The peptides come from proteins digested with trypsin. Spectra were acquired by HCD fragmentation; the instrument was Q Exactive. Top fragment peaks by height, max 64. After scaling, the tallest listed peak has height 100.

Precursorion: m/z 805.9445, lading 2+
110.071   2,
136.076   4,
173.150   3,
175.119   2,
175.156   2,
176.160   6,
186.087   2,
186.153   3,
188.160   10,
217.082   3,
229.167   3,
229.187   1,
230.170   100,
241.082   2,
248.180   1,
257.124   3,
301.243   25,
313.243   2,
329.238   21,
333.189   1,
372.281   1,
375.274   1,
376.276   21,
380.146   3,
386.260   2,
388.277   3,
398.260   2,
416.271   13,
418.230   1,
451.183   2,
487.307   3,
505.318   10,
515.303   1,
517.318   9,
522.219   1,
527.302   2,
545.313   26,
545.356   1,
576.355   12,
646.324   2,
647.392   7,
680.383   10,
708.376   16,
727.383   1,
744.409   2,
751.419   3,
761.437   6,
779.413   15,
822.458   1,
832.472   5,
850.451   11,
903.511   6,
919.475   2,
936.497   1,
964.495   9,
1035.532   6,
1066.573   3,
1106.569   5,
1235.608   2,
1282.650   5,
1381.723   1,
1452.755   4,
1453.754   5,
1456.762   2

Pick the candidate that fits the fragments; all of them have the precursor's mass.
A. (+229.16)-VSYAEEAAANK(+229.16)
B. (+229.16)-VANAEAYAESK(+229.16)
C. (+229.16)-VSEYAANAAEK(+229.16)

It is C, (+229.16)-VSEYAANAAEK(+229.16). Matches (b and y ions) = 7 for A, 4 for B and 19 for C.

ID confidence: 0.99
Ion assignments:
imm Y	136.076
internal AN	186.087
internal SE	217.082
cleaved tag	230.170
internal AAN	257.124
a1	301.243
b1	329.238
y1	376.276
internal SEY	380.146
a2	388.277
b2-H2O	398.260
b2	416.271
internal SEYA	451.183
y2-H2O	487.307
y2	505.318
a3	517.318
b3-H2O	527.302
b3	545.313
y3	576.355
y4	647.392
a4	680.383
b4	708.376
y5-NH3	744.409
a5	751.419
y5	761.437
b5	779.413
a6	822.458
y6	832.472
b6	850.451
y7	903.511
a7	936.497
b7	964.495
b8	1035.532
y8	1066.573
b9	1106.569
b10	1235.608
y10	1282.650